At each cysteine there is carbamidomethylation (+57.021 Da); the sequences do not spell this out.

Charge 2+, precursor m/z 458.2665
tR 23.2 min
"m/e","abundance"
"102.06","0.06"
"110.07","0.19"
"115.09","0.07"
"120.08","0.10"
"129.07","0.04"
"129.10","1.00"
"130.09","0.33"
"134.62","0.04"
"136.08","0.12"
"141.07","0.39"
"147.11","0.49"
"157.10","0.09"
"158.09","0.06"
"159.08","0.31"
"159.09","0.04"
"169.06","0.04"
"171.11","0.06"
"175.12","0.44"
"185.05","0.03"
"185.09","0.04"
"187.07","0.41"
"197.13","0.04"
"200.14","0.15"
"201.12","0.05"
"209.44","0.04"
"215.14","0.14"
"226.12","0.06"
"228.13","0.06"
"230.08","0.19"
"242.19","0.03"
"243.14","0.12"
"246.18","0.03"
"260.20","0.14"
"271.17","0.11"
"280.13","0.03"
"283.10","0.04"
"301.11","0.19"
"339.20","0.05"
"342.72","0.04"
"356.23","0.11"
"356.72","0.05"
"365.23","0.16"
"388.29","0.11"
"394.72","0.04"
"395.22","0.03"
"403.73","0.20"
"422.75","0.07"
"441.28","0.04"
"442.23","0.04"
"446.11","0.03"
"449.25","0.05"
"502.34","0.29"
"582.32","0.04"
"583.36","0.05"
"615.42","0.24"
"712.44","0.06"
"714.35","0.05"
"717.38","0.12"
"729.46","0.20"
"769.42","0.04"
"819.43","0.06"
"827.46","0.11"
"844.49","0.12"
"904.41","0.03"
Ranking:
1. ADNLNKLK (prob. 99%)
Modifications: none
Molecular formula: C39H70N12O13
Theoretical neutral mass: 914.5185 Da
Precursor mass error: -0.1 ppm
Share of listed intensity explained: 62%
Cleavages seen: 7 of 7
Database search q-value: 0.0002
Species: Homo sapiens
Precursor neutral mass: 914.518 Da
Residues the ladder does not order: none
Explained peaks: 129.10 [y1-18]; 130.09 [y1-17]; 147.11 [y1]; 159.08 [a2]; 169.06 [b2-18]; 187.07 [b2]; 200.14 [internal-NL-28]; 228.13 [internal-NL]; 230.08 [internal-DN]; 242.19 [y2-18]; 243.14 [internal-NK]; 260.20 [y2]; 283.10 [b3-18]; 301.11 [b3]; 356.23 [internal-LNK]; 356.72 [y6-17^2+]; 365.23 [y6^2+]; 388.29 [y3]; 422.75 [y7^2+]; 502.34 [y4]; 615.42 [y5]; 712.44 [y6-17]; 729.46 [y6]; 769.42 [b7]; 827.46 [y7-17]; 844.49 [y7]

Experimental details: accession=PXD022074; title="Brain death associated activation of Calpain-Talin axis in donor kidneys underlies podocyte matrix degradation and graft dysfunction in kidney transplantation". The sample analysed here came from Homo sapiens. The sample: run type: fraction series; material: kidney cortex biopsy, pooled; fraction: gel slice 12. The protein sample was treated with trypsin for digestion. Spectra were acquired on Q Exactive HF.